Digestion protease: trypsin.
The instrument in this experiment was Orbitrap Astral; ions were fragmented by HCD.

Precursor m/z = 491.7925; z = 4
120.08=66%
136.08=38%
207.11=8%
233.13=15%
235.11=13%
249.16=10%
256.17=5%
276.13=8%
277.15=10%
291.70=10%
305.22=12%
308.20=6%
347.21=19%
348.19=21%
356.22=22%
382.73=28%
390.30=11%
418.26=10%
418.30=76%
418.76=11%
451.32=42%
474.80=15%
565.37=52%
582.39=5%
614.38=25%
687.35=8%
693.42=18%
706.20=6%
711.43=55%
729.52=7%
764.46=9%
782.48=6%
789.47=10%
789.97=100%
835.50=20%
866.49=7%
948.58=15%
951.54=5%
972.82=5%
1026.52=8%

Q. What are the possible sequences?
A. (+304.21)-IFQAALYAAPYK(+304.21)
Confidence in the match: near certain

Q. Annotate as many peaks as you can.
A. 451.32 -> y_1; 614.38 -> y_2; 711.43 -> y_3; 356.22 -> y_3++; 782.48 -> y_4; 418.30 -> b_1; 565.37 -> b_2; 693.42 -> b_3; 764.46 -> b_4; 835.50 -> b_5; 948.58 -> b_6; 390.30 -> a_1; 207.11 -> YA-CO internal; 235.11 -> YA internal; 249.16 -> LY-CO internal; 256.17 -> AAL internal; 276.13 -> FQ internal; 277.15 -> LY internal; 348.19 -> ALY internal; 120.08 -> immonium F; 136.08 -> immonium Y

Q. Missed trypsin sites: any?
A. Missed cleavages: none.

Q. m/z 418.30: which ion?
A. The peak at m/z 418.30 comes from b_1, that is, the first residue (I), charge 1+.

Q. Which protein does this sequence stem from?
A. Glycolipid transfer protein (GLTP, Q9NZD2), residues 147 to 158.

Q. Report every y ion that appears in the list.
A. y1, y2, y3 and y4.